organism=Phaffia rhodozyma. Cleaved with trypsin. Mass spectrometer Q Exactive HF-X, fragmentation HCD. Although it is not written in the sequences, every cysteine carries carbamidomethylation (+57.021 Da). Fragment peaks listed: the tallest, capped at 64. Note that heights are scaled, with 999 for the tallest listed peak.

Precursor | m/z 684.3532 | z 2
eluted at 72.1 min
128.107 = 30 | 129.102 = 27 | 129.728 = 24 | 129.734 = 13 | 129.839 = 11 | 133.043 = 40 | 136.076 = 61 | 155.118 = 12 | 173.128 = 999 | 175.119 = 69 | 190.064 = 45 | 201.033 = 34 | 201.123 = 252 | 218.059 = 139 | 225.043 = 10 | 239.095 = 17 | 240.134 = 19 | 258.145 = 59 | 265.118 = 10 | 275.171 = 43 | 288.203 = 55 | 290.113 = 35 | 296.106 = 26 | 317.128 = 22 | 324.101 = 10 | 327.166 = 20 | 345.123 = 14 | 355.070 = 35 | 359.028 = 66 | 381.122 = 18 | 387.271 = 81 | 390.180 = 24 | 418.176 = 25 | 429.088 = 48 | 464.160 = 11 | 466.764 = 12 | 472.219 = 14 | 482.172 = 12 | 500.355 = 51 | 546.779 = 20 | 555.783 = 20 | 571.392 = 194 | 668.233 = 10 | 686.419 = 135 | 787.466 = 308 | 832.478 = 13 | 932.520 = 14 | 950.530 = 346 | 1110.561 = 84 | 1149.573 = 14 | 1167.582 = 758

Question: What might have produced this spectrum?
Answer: TVGCYTDAIVLR
Conf.: very strong, 99%
Alternatives: -

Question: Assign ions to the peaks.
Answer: 175.119 = y1, 288.203 = y2, 387.271 = y3, 500.355 = y4, 571.392 = y5, 686.419 = y6, 787.466 = y7, 950.530 = y8, 1110.561 = y9, 555.783 = y9++, 1167.582 = y10, 201.123 = b2, 258.145 = b3, 418.176 = b4, 932.520 = y8-H2O, 466.764 = y8-H2O++, 546.779 = y9-H2O++, 1149.573 = y10-H2O, 240.134 = b3-H2O, 173.128 = a2, 390.180 = a4, 190.064 = internal GC-CO, 218.059 = internal GC, 265.118 = internal YT, 296.106 = internal CY-CO, 317.128 = internal VGC, 324.101 = internal CY, 381.122 = internal GCY, 482.172 = internal GCYT, 133.043 = immonium C(cam), 136.076 = immonium Y

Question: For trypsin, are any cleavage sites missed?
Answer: The peptide contains none.

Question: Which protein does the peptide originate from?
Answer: Ammonium-dependent carbamoyl phosphate synthetase (A0A0F7SR08), residues 2125 to 2136.

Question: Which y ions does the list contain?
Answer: y1, y2, y3, y4, y5, y6, y7, y8, y9 and y10.

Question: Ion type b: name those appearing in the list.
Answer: b2, b3 and b4.